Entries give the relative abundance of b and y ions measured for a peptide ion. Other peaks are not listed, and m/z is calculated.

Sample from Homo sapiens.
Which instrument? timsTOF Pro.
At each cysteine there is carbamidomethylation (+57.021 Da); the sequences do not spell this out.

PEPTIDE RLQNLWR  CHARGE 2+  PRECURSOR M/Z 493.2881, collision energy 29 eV
512.294 ... 1000 b4
398.251 ... 810 b3
716.384 ... 788 y5
625.378 ... 723 b5
588.325 ... 555 y4
270.192 ... 496 b2
474.282 ... 460 y3
361.198 ... 387 y2
829.468 ... 350 y6
811.457 ... 343 b6

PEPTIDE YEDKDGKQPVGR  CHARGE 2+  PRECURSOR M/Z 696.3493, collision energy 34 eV
856.464 ... 1000 y8
556.320 ... 900 y5
428.262 ... 710 y4
651.262 ... 540 b5
741.437 ... 410 y7
331.209 ... 340 y3
1099.585 ... 340 y10
293.113 ... 270 b2
684.415 ... 270 y6
232.140 ... 230 y2
964.437 ... 230 b8
408.140 ... 130 b3
536.235 ... 120 b4
708.284 ... 110 b6
836.378 ... 100 b7

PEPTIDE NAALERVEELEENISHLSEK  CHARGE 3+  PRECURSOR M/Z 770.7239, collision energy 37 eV
528.770 ... 1000 y9^2
700.362 ... 974 y6
407.227 ... 800 y7^2
464.248 ... 774 y8^2
714.354 ... 713 y12^2
613.330 ... 669 y5
506.757 ... 609 b9^2
476.271 ... 522 y4
627.820 ... 522 b11^2
655.352 ... 522 b6
778.876 ... 522 y13^2
1063.042 ... 513 y18^2
363.187 ... 504 y3
1056.532 ... 487 y9
257.124 ... 469 b3
1185.575 ... 461 y10
906.460 ... 443 y15^2
1027.524 ... 426 y17^2
927.489 ... 383 y8
563.299 ... 374 b10^2
749.363 ... 374 b13^2
1125.590 ... 365 b10
593.291 ... 339 y10^2
813.446 ... 313 y7
307.169 ... 304 y5^2
1098.561 ... 261 y19^2
970.982 ... 252 y16^2
649.833 ... 244 y11^2
442.235 ... 217 b8^2
1254.632 ... 217 b11
1497.718 ... 217 b13
805.905 ... 200 b14^2
1012.506 ... 191 b9
692.341 ... 183 b12^2
754.421 ... 96 b7
828.410 ... 87 y14^2
883.463 ... 87 b8

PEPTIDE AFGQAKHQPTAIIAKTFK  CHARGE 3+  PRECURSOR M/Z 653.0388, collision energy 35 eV
533.775 ... 1000 b10^2
434.725 ... 880 b8^2
294.181 ... 848 y2
870.002 ... 648 y16^2
594.361 ... 576 y5
545.337 ... 528 y10^2
410.768 ... 520 y7^2
868.442 ... 488 b8
707.445 ... 472 y6
603.325 ... 464 b6
777.462 ... 456 y14^2
276.134 ... 440 b3
370.696 ... 432 b7^2
677.896 ... 424 y12^2
740.384 ... 416 b7
569.294 ... 400 b11^2
717.896 ... 400 b14^2
1089.667 ... 376 y10
523.324 ... 336 y4
992.614 ... 336 y9
404.193 ... 280 b4
219.113 ... 224 b2
475.230 ... 224 b5
741.943 ... 216 y13^2
395.229 ... 208 y3
891.566 ... 208 y8
625.836 ... 200 b12^2
820.529 ... 168 y7
841.491 ... 112 y15^2
1354.784 ... 112 y12
682.378 ... 96 b13^2
943.536 ... 80 y17^2

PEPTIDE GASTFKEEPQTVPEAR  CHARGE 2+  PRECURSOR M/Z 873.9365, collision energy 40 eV
472.251 ... 1000 y4
850.394 ... 824 b8
571.320 ... 805 y5
592.309 ... 579 b6
1026.521 ... 579 y9
1155.564 ... 553 y10
464.214 ... 541 b5
897.479 ... 509 y8
246.156 ... 459 y2
375.199 ... 314 y3
1283.659 ... 226 y11
721.352 ... 201 b7
672.367 ... 138 y6
1430.727 ... 132 y12
947.447 ... 69 b9
1275.622 ... 63 b12

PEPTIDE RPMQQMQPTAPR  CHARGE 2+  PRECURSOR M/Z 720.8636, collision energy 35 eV
900.418 ... 1000 b7
272.172 ... 671 y2
1284.619 ... 303 y11
641.319 ... 171 b5
772.359 ... 171 b6
541.309 ... 132 y5

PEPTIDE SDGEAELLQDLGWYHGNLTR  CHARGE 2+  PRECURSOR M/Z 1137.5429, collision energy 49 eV
702.294 ... 1000 b7
276.167 ... 848 y2
1459.708 ... 717 y12
1058.464 ... 641 b10
1331.649 ... 609 y11
697.374 ... 522 y6
589.210 ... 457 b6
1572.792 ... 435 y13
560.315 ... 391 y5
860.437 ... 326 y7
1171.548 ... 239 b11
389.130 ... 228 b4
1216.622 ... 217 y10
1103.538 ... 130 y9
460.167 ... 109 b5
503.294 ... 109 y4
815.378 ... 109 b8
943.437 ... 109 b9